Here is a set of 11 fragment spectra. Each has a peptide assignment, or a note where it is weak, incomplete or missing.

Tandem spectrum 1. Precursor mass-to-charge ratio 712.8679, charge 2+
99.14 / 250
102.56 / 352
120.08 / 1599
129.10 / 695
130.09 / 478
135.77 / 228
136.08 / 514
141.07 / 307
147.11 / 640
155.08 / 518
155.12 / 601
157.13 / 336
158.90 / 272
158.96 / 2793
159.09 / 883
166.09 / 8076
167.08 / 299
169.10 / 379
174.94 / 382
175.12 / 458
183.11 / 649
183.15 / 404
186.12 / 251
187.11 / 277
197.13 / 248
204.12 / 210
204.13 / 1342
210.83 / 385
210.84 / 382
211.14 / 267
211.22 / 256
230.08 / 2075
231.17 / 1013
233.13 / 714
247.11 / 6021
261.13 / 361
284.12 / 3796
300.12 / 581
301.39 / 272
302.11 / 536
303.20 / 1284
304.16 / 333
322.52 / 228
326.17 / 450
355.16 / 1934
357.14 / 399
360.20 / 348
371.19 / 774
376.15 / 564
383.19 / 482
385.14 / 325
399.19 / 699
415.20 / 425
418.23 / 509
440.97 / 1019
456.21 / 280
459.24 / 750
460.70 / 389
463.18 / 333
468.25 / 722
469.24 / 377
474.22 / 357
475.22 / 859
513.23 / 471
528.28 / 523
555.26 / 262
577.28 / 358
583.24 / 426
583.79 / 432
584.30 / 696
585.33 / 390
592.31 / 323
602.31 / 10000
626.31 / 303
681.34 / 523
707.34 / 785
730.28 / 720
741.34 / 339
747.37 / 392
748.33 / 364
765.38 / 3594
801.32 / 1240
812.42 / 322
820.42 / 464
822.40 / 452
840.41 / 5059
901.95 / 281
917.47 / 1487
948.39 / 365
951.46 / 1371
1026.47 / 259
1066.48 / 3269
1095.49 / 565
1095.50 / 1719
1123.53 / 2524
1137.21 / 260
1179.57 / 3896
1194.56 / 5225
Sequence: GPDDKLDVPADAIV (prob. 99%)
Mods: none; Chemical formula: C62H101N15O23; Order not shown by the fragments: G1-P2, A10-D11, I13-V14
Fragment annotation: {"b2": 155.08, "y2": 231.17, "a4": 357.14, "b4": 385.14, "b9^2+": 469.24, "b5": 513.23, "y6": 585.33, "b6": 626.31, "b7": 741.34, "a8": 812.42, "b8-H2O": 822.40, "b8": 840.41, "b11": 1123.53, "b12": 1194.56}

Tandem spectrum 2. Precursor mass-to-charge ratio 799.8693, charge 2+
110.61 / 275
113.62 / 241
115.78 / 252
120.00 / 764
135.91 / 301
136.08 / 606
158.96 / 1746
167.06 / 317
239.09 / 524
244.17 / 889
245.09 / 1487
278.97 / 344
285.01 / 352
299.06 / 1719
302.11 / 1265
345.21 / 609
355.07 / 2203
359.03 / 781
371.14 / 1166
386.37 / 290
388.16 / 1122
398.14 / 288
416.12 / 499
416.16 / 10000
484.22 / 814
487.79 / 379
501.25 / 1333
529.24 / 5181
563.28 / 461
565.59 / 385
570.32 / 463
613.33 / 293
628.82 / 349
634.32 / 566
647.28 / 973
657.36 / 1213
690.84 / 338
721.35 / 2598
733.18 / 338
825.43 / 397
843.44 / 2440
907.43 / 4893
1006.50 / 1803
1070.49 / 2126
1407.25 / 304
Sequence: FN[Ammonia-loss]GNLYWSAAM[Oxidation]TPK (prob. 70%); something unlisted (prob. 30%)
Fragment annotation: {"immonium Y": 136.08, "y2": 244.17, "b2": 245.09, "b3": 302.11, "y3": 345.21, "a4": 388.16, "b4-H2O": 398.14, "b4": 416.16, "a5": 501.25, "b5": 529.24, "y5": 563.28, "y6-CH4SO": 570.32, "y6": 634.32, "y7-CH4SO": 657.36, "y7": 721.35, "y8-CH4SO": 843.44, "y8": 907.43, "y9-CH4SO": 1006.50, "y9": 1070.49}

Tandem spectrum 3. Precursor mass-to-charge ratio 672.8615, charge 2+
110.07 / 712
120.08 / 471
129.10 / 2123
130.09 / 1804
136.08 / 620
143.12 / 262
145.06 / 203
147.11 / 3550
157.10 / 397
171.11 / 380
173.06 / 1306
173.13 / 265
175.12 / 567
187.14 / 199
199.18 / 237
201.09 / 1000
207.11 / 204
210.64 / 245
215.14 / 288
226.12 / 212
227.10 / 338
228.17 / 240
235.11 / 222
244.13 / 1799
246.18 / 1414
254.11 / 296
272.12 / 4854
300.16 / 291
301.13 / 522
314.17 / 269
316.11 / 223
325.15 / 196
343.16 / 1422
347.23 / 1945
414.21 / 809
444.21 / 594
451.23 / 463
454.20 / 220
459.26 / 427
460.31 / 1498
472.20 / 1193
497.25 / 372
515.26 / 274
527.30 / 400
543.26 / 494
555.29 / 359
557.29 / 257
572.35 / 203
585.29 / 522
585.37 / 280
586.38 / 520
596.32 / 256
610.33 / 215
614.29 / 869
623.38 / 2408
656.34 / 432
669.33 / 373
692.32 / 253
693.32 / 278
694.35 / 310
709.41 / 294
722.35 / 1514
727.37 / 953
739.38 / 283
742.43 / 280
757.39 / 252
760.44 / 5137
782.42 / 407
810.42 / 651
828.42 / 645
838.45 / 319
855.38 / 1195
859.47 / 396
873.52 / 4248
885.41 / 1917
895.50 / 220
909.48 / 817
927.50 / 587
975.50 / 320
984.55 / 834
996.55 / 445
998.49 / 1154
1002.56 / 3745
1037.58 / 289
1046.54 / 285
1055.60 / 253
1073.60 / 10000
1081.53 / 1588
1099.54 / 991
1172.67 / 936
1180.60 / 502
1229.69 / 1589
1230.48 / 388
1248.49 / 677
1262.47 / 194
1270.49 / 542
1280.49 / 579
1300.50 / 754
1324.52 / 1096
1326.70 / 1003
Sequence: DGVAELHYITVK (prob. 99%)
Mods: none; Chemical formula: C61H97N15O19; Order not shown by the fragments: none
Fragment annotation: {"immonium H": 110.07, "y1-H2O": 129.10, "y1-NH3": 130.09, "immonium Y": 136.08, "VA-CO internal": 143.12, "a2": 145.06, "y1": 147.11, "GV internal": 157.10, "VA internal": 171.11, "b2": 173.06, "IT-CO internal": 187.14, "AE internal": 201.09, "IT internal": 215.14, "y2-H2O": 228.17, "a3": 244.13, "y2": 246.18, "b3-H2O": 254.11, "b3": 272.12, "VAE internal": 300.16, "HY internal": 301.13, "AEL internal": 314.17, "b4-H2O": 325.15, "b4": 343.16, "y3": 347.23, "LHY internal": 414.21, "a5": 444.21, "AELH internal": 451.23, "b5-H2O": 454.20, "y4": 460.31, "b5": 472.20, "HYIT internal": 515.26, "LHYI internal": 527.30, "ELHY internal": 543.26, "a6": 557.29, "b6": 585.29, "y5": 623.38, "a7": 694.35, "b7": 722.35, "y6-H2O": 742.43, "y6": 760.44, "y7": 873.52, "b8": 885.41, "y8-H2O": 984.55, "b9": 998.49, "y8": 1002.56, "y9-H2O": 1055.60, "y9": 1073.60, "b10-H2O": 1081.53, "b10": 1099.54, "y10": 1172.67, "b11-H2O": 1180.60, "y11": 1229.69}

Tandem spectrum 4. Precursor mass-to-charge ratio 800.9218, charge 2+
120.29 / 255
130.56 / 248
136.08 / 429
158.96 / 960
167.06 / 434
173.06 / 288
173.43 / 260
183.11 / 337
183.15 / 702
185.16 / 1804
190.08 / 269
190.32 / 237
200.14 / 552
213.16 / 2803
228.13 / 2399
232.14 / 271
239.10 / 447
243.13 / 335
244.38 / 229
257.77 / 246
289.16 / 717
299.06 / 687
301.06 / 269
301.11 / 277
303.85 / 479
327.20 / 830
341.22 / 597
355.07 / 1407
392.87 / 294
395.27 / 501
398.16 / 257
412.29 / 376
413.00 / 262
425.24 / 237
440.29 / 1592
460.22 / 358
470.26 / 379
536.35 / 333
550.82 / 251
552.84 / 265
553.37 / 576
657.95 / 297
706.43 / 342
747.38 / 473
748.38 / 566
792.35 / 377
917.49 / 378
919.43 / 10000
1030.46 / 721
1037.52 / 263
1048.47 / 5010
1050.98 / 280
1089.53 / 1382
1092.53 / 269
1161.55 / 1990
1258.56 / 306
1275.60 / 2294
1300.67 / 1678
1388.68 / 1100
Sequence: IVLNIEP[Oxidation]AM[Oxidation]LGENR (prob. 35%); something unlisted (prob. 65%)
Fragment annotation: {"a2": 185.16, "LN-CO internal": 200.14, "b2": 213.16, "LN internal": 228.13, "IE internal": 243.13, "y2": 289.16, "GEN internal": 301.11, "VLN internal": 327.20, "LNI internal": 341.22, "a4": 412.29, "b4": 440.29, "y8^2+": 460.22, "LNIE internal": 470.26, "b5-NH3": 536.35, "b5": 553.37, "y8": 919.43, "y9-H2O": 1030.46, "y9": 1048.47, "y10": 1161.55, "y11": 1275.60, "y12": 1388.68}

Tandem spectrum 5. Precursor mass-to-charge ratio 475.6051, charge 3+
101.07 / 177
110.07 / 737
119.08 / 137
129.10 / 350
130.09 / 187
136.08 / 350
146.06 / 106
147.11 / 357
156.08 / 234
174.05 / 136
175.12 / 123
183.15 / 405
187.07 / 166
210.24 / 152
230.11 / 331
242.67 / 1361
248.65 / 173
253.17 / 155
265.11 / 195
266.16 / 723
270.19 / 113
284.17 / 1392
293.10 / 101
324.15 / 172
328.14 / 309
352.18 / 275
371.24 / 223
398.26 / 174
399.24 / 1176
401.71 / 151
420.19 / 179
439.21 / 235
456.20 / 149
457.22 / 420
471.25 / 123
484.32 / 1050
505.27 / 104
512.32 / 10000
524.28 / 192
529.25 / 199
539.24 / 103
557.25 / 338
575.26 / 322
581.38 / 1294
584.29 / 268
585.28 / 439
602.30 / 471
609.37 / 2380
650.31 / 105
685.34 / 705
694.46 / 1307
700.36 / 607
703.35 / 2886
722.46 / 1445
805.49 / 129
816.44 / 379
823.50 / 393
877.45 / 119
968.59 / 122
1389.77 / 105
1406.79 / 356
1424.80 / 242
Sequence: IRELPITQW[Trp->Kynurenin]HK (prob. 90%)
Mods: oxidation to kynurenine on W9; Chemical formula: C65H105N19O17; Order not shown by the fragments: I1-R2, Q8-W9
Fragment annotation: {"immonium Q": 101.07, "immonium H": 110.07, "y1-H2O": 129.10, "y1-NH3": 130.09, "y1": 147.11, "TQ internal": 230.11, "b2-NH3": 253.17, "y2-H2O": 266.16, "b2": 270.19, "y2": 284.17, "W[Trp->Kynurenin]H internal": 328.14, "y5^2+": 352.18, "a3": 371.24, "b3": 399.24, "TQW[Trp->Kynurenin] internal": 420.19, "QW[Trp->Kynurenin]H internal": 456.20, "y3-NH3": 457.22, "a4": 484.32, "y8-NH3^2+": 505.27, "b4": 512.32, "TQW[Trp->Kynurenin]H internal": 557.25, "a5": 581.38, "y4-H2O": 584.29, "y4-NH3": 585.28, "y4": 602.30, "b5": 609.37, "y5-H2O": 685.34, "a6": 694.46, "y5": 703.35, "b6": 722.46, "b7-H2O": 805.49, "y6": 816.44, "b7": 823.50, "prec": 1424.80}

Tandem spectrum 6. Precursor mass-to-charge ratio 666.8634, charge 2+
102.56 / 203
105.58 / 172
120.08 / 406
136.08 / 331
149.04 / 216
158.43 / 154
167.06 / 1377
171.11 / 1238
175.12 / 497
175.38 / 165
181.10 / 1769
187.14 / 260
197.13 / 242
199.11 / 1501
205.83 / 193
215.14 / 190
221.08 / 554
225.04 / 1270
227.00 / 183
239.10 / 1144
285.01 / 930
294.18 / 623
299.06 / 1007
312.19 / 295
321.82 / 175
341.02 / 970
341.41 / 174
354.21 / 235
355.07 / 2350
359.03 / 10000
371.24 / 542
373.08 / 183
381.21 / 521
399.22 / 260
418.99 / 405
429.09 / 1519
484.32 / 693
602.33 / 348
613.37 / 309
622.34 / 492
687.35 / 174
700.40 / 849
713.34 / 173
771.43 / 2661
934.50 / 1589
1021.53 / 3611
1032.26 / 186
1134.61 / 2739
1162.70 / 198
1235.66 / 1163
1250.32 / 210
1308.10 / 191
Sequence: PTLSYASELPVR (prob. 99%)
Mods: none; Chemical formula: C60H97N15O19; Order not shown by the fragments: P10-V11
Fragment annotation: {"immonium Y": 136.08, "a2": 171.11, "y1": 175.12, "b2-H2O": 181.10, "TL-CO internal": 187.14, "PV internal": 197.13, "b2": 199.11, "TL internal": 215.14, "b3-H2O": 294.18, "b3": 312.19, "y3-NH3": 354.21, "y3": 371.24, "b4-H2O": 381.21, "b4": 399.22, "y4": 484.32, "y5": 613.37, "y6": 700.40, "y7": 771.43, "y8": 934.50, "y9": 1021.53, "y10": 1134.61, "y11": 1235.66}

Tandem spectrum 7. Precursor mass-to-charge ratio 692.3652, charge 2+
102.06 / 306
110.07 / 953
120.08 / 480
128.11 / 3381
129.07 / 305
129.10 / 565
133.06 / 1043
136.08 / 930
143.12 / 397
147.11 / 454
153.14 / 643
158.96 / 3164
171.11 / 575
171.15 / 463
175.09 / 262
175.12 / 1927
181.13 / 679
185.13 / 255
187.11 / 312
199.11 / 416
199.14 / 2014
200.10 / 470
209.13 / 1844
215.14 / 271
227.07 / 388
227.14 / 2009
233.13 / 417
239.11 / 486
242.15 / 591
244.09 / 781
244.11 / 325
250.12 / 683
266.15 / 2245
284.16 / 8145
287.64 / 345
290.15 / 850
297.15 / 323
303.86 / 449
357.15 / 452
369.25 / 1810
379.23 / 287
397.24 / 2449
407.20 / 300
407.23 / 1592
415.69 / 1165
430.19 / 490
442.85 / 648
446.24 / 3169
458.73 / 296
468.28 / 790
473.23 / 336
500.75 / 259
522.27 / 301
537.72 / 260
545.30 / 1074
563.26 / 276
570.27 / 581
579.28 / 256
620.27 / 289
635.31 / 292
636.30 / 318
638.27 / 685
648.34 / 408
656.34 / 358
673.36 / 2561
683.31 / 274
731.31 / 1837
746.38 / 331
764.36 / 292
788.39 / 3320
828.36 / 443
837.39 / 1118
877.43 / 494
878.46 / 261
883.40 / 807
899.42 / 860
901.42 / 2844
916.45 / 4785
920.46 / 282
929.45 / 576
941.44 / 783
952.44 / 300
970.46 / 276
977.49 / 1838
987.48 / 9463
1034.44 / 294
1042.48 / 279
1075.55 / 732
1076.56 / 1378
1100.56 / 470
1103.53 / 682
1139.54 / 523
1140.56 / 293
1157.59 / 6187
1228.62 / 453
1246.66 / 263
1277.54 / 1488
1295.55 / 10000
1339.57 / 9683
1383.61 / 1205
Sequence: [Acetyl]-LAGLAQDQVGVDR (prob. 80%); something unlisted (prob. 20%)
Fragment annotation: {"a1": 128.11, "AG internal": 129.07, "GL-CO internal": 143.12, "GL internal": 171.11, "y1": 175.12, "LA internal": 185.13, "a2": 199.14, "AQ internal": 200.10, "b2-H2O": 209.13, "b2": 227.14, "AGL internal": 242.15, "QD internal": 244.09, "b3": 284.16, "y2": 290.15, "a4": 369.25, "b4-H2O": 379.23, "b4": 397.24, "y4": 446.24, "y8^2+": 458.73, "b5": 468.28, "y5": 545.30, "y6-NH3": 656.34, "y6": 673.36, "y7": 788.39, "y8-NH3": 899.42, "y8": 916.45, "y9-NH3": 970.46, "y9": 987.48, "y10": 1100.56, "y11-NH3": 1140.56, "y11": 1157.59, "y12": 1228.62}

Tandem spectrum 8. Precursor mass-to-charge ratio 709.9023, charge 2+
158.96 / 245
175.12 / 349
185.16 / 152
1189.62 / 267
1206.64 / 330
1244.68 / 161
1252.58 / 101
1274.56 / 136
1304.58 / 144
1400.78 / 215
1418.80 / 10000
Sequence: LVPGEQVSVSILR, carrying a sodium ion in place of a proton (+21.982 Da) at an undetermined site (prob. 40%); something unlisted (prob. 60%)
Fragment annotation: {"y1": 175.12, "a2": 185.16, "y11-NH3": 1189.62, "y11": 1206.64, "b12": 1244.68, "prec": 1418.80}

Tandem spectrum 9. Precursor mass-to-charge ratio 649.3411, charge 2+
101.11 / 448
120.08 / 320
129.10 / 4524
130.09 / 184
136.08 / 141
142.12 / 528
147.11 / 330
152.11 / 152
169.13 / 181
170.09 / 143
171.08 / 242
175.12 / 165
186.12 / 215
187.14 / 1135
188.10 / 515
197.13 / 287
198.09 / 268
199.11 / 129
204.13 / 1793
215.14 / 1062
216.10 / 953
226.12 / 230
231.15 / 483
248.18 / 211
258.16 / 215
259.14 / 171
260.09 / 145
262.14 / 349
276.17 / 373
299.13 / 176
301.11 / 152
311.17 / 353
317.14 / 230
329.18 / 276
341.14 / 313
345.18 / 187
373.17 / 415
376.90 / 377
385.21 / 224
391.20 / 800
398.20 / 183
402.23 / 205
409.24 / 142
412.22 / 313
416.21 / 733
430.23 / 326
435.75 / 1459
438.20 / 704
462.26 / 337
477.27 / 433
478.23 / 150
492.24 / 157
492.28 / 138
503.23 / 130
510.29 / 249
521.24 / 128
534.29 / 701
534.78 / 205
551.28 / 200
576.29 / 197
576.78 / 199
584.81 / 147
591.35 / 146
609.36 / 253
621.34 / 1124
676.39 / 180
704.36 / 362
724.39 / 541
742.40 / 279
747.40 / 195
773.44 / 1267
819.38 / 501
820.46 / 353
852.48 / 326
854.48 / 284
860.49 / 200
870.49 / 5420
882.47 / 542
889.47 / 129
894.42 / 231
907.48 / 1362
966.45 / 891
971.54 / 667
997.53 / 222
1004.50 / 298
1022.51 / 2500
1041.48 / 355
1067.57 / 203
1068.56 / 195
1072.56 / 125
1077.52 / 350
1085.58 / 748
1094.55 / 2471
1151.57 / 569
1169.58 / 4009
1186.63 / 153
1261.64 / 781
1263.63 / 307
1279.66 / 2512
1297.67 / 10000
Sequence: none found

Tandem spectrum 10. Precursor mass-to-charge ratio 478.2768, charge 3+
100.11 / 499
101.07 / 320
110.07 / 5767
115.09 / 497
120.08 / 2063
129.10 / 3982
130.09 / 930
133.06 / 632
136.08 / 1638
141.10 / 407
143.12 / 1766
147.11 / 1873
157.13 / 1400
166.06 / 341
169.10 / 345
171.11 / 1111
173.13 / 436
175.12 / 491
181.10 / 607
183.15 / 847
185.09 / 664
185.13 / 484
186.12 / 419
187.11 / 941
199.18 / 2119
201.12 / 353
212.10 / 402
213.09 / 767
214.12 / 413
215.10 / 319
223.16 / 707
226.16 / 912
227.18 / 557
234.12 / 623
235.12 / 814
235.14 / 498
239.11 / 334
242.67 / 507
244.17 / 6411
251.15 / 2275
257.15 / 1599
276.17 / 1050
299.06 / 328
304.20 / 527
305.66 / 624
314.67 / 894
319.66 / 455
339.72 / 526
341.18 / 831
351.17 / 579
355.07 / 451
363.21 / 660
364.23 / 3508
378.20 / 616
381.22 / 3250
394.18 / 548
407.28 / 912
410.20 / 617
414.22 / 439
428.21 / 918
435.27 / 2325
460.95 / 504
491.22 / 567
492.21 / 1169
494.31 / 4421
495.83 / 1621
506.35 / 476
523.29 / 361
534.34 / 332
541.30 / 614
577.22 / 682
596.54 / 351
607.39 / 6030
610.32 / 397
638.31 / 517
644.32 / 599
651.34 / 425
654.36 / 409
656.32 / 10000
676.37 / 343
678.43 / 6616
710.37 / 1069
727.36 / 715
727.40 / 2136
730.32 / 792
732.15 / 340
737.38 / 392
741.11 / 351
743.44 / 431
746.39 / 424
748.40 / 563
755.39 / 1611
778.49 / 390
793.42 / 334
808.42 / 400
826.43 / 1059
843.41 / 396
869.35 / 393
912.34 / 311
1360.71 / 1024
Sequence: [Delta:H(2)C(2)]-ADKSIDVAILHPK (prob. 90%)
Mods: an acetaldehyde adduct on the N-terminus; Order not shown by the fragments: A1-D2
Fragment annotation: {"immonium H": 110.07, "y1-H2O": 129.10, "y1-NH3": 130.09, "VA-CO internal": 143.12, "y1": 147.11, "AI-CO internal": 157.13, "VA internal": 171.11, "SI-CO internal": 173.13, "a2": 185.09, "AI internal": 185.13, "DV-CO internal": 187.11, "IL-CO internal": 199.18, "SI internal": 201.12, "b2": 213.09, "DV internal": 215.10, "LH-CO internal": 223.16, "y2-H2O": 226.16, "IL internal": 227.18, "HP internal": 235.12, "y2": 244.17, "LH internal": 251.15, "y5^2+": 304.20, "b6-H2O^2+": 319.66, "y6^2+": 339.72, "b3": 341.18, "y3-H2O": 363.21, "ILH internal": 364.23, "b7^2+": 378.20, "y3": 381.22, "b4-H2O": 410.20, "b4": 428.21, "AILH internal": 435.27, "y4": 494.31, "b5-H2O": 523.29, "b5": 541.30, "y5": 607.39, "b6-H2O": 638.31, "b6": 656.32, "y6": 678.43, "a7": 727.40, "b7-H2O": 737.38, "b7": 755.39, "b8-H2O": 808.42, "b8": 826.43}

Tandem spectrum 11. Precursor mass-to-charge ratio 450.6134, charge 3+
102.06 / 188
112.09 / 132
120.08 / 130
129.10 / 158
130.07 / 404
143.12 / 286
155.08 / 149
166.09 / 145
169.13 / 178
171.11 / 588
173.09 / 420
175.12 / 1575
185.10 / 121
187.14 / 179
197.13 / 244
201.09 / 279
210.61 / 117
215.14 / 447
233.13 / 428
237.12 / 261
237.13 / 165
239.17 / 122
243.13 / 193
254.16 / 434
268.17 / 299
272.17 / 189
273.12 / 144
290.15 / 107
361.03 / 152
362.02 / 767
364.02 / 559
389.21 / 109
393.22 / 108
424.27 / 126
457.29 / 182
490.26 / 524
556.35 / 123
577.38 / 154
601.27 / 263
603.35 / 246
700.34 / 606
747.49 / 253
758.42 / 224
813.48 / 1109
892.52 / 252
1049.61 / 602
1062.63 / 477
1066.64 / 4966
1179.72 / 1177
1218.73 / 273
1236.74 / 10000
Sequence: IGLPRPILTVDR (prob. 99%)
Mods: none; Chemical formula: C61H108N18O16; Order not shown by the fragments: P4-R5, P6-I7
Fragment annotation: {"immonium R-NH3": 112.09, "a2": 143.12, "b2": 171.11, "y1": 175.12, "LT-CO internal": 187.14, "LT-H2O internal": 197.13, "LT internal": 215.14, "y4-NH3^2+": 237.12, "PR internal": 254.16, "GLP internal": 268.17, "y2-NH3": 273.12, "y2": 290.15, "y3": 389.21, "GLPR internal": 424.27, "y4": 490.26, "PRPIL internal": 577.38, "y5": 603.35, "b7": 747.49, "y7": 813.48, "y9-NH3": 1049.61, "y9": 1066.64, "y10": 1179.72, "y11-H2O": 1218.73, "y11": 1236.74}

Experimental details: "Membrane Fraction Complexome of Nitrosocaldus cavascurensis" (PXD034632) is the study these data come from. This one is from Candidatus Nitrosocaldus cavascurensis. Peptides were generated by digestion with trypsin. Measurements were performed with Q Exactive HF as the instrument. Processing: isotope clusters collapsed and converted to charge 1; other peaks left as measured.